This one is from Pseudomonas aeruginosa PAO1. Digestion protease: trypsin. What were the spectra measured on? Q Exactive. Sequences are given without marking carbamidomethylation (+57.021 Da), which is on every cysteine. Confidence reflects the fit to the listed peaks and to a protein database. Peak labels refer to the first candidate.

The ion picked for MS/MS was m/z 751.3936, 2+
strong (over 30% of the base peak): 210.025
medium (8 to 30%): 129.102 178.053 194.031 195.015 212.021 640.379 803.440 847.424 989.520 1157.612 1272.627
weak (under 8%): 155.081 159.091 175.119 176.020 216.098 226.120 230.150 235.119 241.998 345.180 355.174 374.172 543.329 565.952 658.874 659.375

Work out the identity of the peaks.
175.119 y1, 543.329 y5, 640.379 y6, 803.440 y7, 989.520 y8, 1157.612 y10, 1272.627 y11, 230.150 b2, 345.180 b3, 355.174 PAW internal, 159.091 immonium W

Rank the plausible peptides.
TKDPAWYPPASIR
Confidence: 99%
Competing matches: n/a

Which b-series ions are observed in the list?
b2 and b3.

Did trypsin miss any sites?
1, located after K2.

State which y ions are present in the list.
y1, y5, y6, y7, y8, y10 and y11.

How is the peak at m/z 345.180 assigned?
m/z 345.180 is assigned as b3, that is, the first 3 residues (TKD), charge 1+.